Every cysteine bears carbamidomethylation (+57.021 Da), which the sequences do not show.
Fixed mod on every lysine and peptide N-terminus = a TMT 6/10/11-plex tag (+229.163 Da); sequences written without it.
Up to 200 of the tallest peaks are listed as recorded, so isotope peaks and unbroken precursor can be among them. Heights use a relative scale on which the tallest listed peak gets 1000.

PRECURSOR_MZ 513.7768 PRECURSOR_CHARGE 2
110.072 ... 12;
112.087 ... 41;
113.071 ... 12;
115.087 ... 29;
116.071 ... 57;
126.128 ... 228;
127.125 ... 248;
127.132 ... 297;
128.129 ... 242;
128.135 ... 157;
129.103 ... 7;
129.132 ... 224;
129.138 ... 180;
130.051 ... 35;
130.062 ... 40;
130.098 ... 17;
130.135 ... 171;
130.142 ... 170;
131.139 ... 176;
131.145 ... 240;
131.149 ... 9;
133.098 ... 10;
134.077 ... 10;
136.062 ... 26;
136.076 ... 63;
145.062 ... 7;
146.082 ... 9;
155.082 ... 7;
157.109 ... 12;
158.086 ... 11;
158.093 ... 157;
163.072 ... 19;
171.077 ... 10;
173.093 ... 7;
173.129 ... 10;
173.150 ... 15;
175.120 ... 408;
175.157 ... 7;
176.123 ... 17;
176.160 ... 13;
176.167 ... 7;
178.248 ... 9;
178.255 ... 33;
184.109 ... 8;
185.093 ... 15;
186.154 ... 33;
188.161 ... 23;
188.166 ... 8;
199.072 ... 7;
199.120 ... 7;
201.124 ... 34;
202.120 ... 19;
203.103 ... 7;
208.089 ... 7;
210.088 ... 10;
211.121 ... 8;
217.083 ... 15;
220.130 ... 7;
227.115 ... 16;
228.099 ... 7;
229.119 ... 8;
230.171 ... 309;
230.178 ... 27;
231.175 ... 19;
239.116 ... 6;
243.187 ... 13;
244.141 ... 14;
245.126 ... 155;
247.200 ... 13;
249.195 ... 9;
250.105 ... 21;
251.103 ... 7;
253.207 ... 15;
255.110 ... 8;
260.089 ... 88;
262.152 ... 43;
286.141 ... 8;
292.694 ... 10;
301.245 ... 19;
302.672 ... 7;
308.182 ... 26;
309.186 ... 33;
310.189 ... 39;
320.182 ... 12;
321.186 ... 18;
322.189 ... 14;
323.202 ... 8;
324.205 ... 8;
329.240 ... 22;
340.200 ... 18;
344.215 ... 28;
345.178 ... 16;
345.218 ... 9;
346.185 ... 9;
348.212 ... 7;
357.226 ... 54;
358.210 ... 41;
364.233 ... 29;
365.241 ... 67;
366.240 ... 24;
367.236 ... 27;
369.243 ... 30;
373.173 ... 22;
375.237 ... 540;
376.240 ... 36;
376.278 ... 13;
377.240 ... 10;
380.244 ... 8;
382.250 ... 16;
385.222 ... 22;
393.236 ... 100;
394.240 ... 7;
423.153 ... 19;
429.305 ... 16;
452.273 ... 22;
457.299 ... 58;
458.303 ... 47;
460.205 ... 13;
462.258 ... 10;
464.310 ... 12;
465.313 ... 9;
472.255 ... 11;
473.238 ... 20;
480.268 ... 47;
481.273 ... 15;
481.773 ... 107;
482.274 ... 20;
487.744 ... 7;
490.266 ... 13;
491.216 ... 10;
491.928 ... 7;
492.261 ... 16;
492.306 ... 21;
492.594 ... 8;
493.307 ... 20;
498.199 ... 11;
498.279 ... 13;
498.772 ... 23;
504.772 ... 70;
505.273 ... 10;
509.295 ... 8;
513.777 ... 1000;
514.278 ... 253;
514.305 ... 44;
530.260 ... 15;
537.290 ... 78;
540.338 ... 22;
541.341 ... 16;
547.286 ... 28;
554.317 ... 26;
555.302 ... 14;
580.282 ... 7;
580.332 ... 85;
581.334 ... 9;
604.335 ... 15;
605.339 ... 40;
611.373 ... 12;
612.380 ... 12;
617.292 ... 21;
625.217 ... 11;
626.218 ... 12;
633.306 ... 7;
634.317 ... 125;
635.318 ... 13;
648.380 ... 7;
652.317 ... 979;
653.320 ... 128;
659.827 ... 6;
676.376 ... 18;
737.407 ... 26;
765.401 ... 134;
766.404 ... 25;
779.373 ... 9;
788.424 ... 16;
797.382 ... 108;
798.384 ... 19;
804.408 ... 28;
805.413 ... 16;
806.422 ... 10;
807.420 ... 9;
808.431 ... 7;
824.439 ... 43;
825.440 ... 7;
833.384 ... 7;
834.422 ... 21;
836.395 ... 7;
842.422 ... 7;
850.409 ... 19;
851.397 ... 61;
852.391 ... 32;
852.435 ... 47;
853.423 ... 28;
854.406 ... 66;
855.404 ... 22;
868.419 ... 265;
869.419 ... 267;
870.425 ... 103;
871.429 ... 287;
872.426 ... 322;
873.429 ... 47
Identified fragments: 112.087 R-NH3 immonium, 126.128 reporter, 127.125 reporter, 127.132 reporter, 128.129 reporter, 128.135 reporter, 129.132 reporter, 129.138 reporter, 130.135 reporter, 130.142 reporter, 131.139 reporter, 131.145 reporter, 131.149 reporter, 136.076 Y immonium, 145.062 internal SG, 157.109 y1-H2O, 158.093 y1-NH3, 173.129 internal LS-CO, 175.120 y1, 176.123 y1 M+1, 201.124 internal LS, 229.119 internal DL, 230.171 intact tag, 231.175 intact tag M+1, 244.141 y2-H2O, 245.126 y2-NH3, 260.089 internal SGD, 262.152 y2, 286.141 internal GDL, 357.226 y3-H2O, 358.210 y3-NH3, 365.241 a1, 373.173 internal SGDL, 375.237 y3, 376.240 y3 M+1, 377.240 y3 M+2, 393.236 b1, 394.240 b1 M+1, 452.273 a2, 462.258 b2-H2O, 472.255 y4-H2O, 473.238 y4-NH3, 480.268 b2, 481.273 b2 M+1, 490.266 y4, 504.772 precursor-H2O^2+, 505.273 precursor-H2O^2+ M+1, 509.295 a3, 513.777 precursor^2+, 514.278 precursor^2+ M+1, 530.260 y5-NH3, 537.290 b3, 547.286 y5, 617.292 y6-NH3, 634.317 y6, 635.318 y6 M+1, 652.317 b4, 653.320 b4 M+1, 737.407 a5, 765.401 b5, 766.404 b5 M+1, 824.439 a6, 825.440 a6 M+1, 834.422 b6-H2O, 852.435 b6
Best candidate: YSGDLSR
Match probability: 0.99
Formula: C41[13C]4H72N11[15N]O15
Mass error: +4.5 ppm
Explained intensity: 68%
Bond coverage: 6 of 6
Protein match: Type I-B CRISPR-associated protein Cas8b/Csh1 (Dhaf_3939, B8FSG5)
Location: 394-400
Taxon: Desulfitobacterium hafniense
Peptide ends: one end was not made by the enzyme

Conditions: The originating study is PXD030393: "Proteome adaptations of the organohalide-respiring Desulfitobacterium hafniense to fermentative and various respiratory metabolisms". Organism of origin: Desulfitobacterium hafniense DCB-2. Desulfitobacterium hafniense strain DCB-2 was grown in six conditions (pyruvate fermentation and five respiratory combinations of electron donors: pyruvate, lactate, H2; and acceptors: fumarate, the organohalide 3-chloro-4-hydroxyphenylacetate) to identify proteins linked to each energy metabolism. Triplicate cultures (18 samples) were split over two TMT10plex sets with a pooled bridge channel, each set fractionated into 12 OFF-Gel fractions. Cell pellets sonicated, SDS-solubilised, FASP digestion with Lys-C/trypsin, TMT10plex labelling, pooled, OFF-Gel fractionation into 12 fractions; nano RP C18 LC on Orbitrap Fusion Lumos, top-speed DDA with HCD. Cleavage enzyme: trypsin. Fragment spectra were generated by HCD and measured on Orbitrap Fusion Lumos.